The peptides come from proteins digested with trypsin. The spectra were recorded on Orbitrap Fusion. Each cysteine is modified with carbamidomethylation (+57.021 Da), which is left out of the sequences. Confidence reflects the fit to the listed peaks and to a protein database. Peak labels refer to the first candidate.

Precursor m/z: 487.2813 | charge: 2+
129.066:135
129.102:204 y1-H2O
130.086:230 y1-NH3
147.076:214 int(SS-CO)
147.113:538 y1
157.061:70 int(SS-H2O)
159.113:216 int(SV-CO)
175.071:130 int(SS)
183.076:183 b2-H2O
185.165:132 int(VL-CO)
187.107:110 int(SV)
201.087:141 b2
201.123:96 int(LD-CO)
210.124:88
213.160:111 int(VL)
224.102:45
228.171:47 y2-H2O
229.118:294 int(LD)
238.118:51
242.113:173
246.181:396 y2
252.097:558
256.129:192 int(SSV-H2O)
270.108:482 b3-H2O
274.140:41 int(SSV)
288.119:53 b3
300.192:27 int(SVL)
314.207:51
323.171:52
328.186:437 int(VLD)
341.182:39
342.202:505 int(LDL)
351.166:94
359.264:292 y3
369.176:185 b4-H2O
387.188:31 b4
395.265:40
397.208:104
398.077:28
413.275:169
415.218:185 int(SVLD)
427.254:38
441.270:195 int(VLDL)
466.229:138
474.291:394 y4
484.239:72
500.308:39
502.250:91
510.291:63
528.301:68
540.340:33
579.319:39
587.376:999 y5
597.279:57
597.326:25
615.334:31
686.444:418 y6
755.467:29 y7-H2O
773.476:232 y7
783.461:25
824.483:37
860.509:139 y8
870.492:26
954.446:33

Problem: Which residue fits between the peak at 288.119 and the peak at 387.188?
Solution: The observed gap, 99.069, agrees with the residue mass of valine (V), 99.068.

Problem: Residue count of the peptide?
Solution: 9 residues long.

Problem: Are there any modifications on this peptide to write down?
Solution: Yes. The peptide carries the following: acetylation on the N-terminus.

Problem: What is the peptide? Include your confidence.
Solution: (ac)-ASSVLDLVK [confident, 99%]

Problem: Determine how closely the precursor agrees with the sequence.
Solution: The mass error is -1.1 ppm, as the calculated m/z is 487.2819.

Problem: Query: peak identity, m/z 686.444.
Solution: The ion y6 accounts for m/z 686.444: the last 6 residues (VLDLVK), charge 1+.